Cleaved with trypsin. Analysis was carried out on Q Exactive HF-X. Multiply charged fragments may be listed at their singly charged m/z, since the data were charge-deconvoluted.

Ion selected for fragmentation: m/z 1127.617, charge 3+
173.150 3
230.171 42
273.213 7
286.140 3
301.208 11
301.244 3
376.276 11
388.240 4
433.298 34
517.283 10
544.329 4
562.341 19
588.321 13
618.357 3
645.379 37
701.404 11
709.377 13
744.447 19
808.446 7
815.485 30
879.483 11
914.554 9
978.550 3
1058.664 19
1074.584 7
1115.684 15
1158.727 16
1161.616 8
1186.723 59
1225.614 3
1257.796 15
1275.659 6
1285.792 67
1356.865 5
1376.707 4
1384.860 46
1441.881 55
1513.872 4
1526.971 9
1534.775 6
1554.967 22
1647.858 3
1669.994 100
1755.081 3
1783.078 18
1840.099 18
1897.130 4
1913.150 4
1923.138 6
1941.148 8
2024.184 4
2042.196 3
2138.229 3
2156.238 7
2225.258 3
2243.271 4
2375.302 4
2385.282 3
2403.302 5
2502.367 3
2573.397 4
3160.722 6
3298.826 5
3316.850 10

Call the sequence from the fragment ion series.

The precursor has m/z 1127.617 and charge 3+, which gives a neutral mass of 3379.829 Da.

y-ion series, C-terminus onward, starting at 19.018 (water plus a proton):
y1 376.276: +357.258 = K(+229.16)
y2 433.298: +57.022 = G
y3 562.341: +129.043 = E
y4 709.377: +147.036 = M(+15.99)
y5 808.446: +99.069 = V
y6 879.483: +71.037 = A
y7 978.550: +99.067 = V
y9 1225.614: +247.064 = a mass that would fit C(+57.02) + S
The gap from the last y ion to the whole peptide (MH+) is 2155.22, which corresponds to a gap, left open

Stepping through the b ions from the N-terminus, beginning from a proton (1.007):
b1 301.208: +300.201 = A with the terminal +229.16
b2 388.240: +87.032 = S
b3 517.283: +129.043 = E
b4 588.321: +71.038 = A
b5 701.404: +113.083 = L/I
b6 1058.664: +357.260 = K(+229.16)
b7 1115.684: +57.020 = G
b8 1186.723: +71.039 = A
b9 1285.792: +99.069 = V
b10 1384.860: +99.068 = V
b11 1441.881: +57.021 = G
b12 1554.967: +113.086 = L/I
b13 1669.994: +115.027 = D
b14 1783.078: +113.084 = L/I
b15 1840.099: +57.021 = G
b16 1941.148: +101.049 = T
b17 2042.196: +101.048 = T
b18 2156.238: +114.042 = N
b19 2243.271: +87.033 = S
b20 2403.302: +160.031 = C(+57.02)
b21 2502.367: +99.065 = V
b22 2573.397: +71.030 = A

The match is [TMT6plex]-ASEAIK[TMT6plex]GAVVGIDLGTTNSC[Carbamidomethyl]VAVM[Oxidation]EGK[TMT6plex] (calculated mass 3379.830 Da). These steps cannot tell L from I.

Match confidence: 99%
Ions assigned: 230.171 is whole tag, 273.213 is a1, 286.140 is GID internal, 301.208 is b1, 376.276 is y1, 388.240 is b2, 433.298 is y2, 517.283 is b3, 544.329 is y3-H2O, 562.341 is y3, 588.321 is b4, 645.379 is y4-CH4SO, 701.404 is b5, 709.377 is y4, 744.447 is y5-CH4SO, 808.446 is y5, 815.485 is y6-CH4SO, 879.483 is y6, 914.554 is y7-CH4SO, 978.550 is y7, 1058.664 is b6, 1074.584 is y8-CH4SO, 1115.684 is b7, 1158.727 is a8, 1161.616 is y9-CH4SO, 1186.723 is b8, 1225.614 is y9, 1257.796 is a9, 1275.659 is y10-CH4SO, 1285.792 is b9, 1356.865 is a10, 1376.707 is y11-CH4SO, 1384.860 is b10, 1441.881 is b11, 1526.971 is a12, 1534.775 is y13-CH4SO, 1554.967 is b12, 1647.858 is y14-CH4SO, 1669.994 is b13, 1755.081 is a14, 1783.078 is b14, 1840.099 is b15, 1913.150 is a16, 1923.138 is b16-H2O, 1941.148 is b16, 2024.184 is b17-H2O, 2042.196 is b17, 2138.229 is b18-H2O, 2156.238 is b18, 2225.258 is b19-H2O, 2243.271 is b19, 2375.302 is a20, 2385.282 is b20-H2O, 2403.302 is b20, 2502.367 is b21, 2573.397 is b22